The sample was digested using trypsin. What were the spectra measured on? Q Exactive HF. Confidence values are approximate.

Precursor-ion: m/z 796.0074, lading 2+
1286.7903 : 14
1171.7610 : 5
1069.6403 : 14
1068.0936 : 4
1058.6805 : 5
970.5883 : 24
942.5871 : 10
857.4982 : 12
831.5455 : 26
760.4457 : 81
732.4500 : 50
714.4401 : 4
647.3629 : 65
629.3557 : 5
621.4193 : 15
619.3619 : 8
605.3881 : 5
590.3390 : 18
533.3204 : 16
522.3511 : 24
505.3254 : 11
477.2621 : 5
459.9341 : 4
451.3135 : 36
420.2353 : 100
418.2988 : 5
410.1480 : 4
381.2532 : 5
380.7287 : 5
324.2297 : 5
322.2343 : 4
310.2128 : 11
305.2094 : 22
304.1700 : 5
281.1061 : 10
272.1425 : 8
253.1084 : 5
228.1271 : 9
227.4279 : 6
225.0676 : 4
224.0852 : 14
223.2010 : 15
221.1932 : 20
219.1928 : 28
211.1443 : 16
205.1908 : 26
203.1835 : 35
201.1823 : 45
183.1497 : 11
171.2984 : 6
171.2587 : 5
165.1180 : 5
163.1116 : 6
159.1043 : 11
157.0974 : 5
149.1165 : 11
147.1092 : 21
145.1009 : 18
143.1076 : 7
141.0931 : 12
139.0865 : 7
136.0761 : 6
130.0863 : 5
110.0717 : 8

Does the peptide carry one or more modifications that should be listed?
Yes, modified as follows: an iTRAQ 8-plex tag on the N-terminus and an iTRAQ 8-plex tag on K10.

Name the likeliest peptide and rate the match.
1. (+304.21)-DLGGLPIVAK(+304.21), 99%

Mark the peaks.
m/z 451.31: y1 +K(+304.21)
m/z 522.35: y2 +A
m/z 621.42: y3 +V
m/z 831.55: y5 +PI
m/z 1058.68: y8 +GGL
m/z 1171.76: y9 +L
m/z 420.24: b1 +(+304.21)-D
m/z 533.32: b2 +L
m/z 590.34: b3 +G
m/z 647.36: b4 +G
m/z 760.45: b5 +L
m/z 857.50: b6 +P
m/z 970.59: b7 +I
m/z 1069.64: b8 +V
m/z 629.36: b4-H2O
m/z 505.33: a2
m/z 732.45: a5
m/z 942.59: a7
m/z 183.15: int LP-CO
m/z 211.14: int LP
m/z 310.21: int PIV
m/z 305.21: whole tag

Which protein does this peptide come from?
Armadillo repeat-containing X-linked protein 3 (ARMCX3, A0A452DPK1), residues 161 to 170.

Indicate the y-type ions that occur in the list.
y1, y2, y3, y5, y8 and y9.

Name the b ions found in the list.
b1, b2, b3, b4, b5, b6, b7 and b8.